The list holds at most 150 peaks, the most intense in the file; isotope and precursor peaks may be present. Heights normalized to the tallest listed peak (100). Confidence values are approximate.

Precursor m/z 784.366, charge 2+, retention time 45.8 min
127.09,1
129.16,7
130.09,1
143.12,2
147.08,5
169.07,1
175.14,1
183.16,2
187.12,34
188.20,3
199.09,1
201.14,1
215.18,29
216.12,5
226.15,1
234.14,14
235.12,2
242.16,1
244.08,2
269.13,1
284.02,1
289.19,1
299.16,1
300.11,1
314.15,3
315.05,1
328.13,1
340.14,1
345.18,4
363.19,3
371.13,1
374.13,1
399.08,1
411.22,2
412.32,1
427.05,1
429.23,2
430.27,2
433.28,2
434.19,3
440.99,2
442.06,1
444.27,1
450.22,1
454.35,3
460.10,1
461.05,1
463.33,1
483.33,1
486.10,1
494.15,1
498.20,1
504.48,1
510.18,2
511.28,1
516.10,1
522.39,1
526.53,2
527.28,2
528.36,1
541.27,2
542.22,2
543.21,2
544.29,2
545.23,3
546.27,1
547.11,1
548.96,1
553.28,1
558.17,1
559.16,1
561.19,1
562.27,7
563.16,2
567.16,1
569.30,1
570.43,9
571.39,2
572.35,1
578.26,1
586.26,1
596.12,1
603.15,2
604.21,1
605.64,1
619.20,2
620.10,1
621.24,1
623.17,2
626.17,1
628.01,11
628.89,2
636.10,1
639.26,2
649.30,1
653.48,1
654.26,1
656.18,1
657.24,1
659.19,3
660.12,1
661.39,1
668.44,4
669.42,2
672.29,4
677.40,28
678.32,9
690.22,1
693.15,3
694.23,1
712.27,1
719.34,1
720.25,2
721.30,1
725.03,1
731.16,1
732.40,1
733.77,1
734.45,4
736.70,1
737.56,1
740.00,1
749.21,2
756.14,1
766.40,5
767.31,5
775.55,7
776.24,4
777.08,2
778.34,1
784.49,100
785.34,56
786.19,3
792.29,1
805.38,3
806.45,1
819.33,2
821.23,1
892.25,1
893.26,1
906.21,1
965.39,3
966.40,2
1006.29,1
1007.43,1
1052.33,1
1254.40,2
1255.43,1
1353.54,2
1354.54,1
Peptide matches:
#1 TLVDSSC(cam)KDQAESK, 99%
Modified residues: carbamidomethylation on C7
Elemental formula: C62H106N18O27S
Share of listed intensity explained: 36%
Bond coverage: 11 of 13
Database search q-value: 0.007
From protein: Melanoma-associated antigen B4 (Mageb4, A2A9R3)
Species: Mus musculus
Specificity: one end was not made by the enzyme
Peak assignments: 129.16 -> y1-H2O | 147.08 -> y1 | 187.12 -> a2 | 215.18 -> b2 | 234.14 -> y2 | 314.15 -> b3 | 345.18 -> y3-H2O | 363.19 -> y3 | 411.22 -> b4-H2O | 429.23 -> b4 | 434.19 -> y4 | 498.20 -> b5-H2O | 544.29 -> y5-H2O | 545.23 -> y5-NH3 | 546.27 -> y5-NH3 13C | 562.27 -> y5 | 563.16 -> y5 13C | 570.43 -> y10++ | 628.01 -> y11++ | 677.40 -> y6 | 678.32 -> y6 13C | 775.55 -> precursor-H2O++ | 805.38 -> y7 | 806.45 -> y7 13C | 965.39 -> y8 | 1353.54 -> y12 | 1354.54 -> y12 13C

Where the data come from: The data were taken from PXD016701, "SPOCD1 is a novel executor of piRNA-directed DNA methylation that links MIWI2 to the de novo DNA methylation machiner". Sample origin: Mus musculus. The sample: material: foetal testis; time: embryonic day 16.5; genotype: Spocd1 HA-tagged (Spocd1HA/+); treatment: benzonase; extract: anti-HA immunoprecipitation. Protease used: trypsin. The fragmentation method was HCD, and the measurements were made on Orbitrap Fusion Lumos. Low-resolution MS/MS; allow 0.5 m/z on fragment masses.